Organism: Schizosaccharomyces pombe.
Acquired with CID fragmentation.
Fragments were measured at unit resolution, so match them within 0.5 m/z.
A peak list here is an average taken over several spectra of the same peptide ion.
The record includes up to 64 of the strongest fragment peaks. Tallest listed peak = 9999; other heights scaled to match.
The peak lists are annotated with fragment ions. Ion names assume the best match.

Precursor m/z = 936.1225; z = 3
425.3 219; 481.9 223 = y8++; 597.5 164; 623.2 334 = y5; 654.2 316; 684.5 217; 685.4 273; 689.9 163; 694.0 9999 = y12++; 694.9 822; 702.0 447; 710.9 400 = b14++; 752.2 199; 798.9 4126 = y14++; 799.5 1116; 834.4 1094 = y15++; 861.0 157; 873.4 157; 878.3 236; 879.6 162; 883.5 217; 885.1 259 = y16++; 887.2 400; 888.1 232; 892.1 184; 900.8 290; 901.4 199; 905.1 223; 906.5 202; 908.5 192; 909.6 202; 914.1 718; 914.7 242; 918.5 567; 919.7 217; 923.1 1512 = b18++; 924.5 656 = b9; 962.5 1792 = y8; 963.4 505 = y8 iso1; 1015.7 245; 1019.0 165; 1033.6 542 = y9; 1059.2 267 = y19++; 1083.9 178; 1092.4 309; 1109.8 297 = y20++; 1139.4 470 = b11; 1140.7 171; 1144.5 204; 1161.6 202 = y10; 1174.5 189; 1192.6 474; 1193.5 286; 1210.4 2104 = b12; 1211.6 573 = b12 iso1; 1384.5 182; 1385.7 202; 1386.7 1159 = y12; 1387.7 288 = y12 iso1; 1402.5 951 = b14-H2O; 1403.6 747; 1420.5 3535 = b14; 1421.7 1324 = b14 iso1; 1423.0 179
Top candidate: DPSTTSTSFNTAPIPQQAPLENQFSK [99%]
Molecular formula: C122H188N32O44 | Monoisotopic mass: 2805.3457 Da | Backbone bonds with an ion: 11 of 25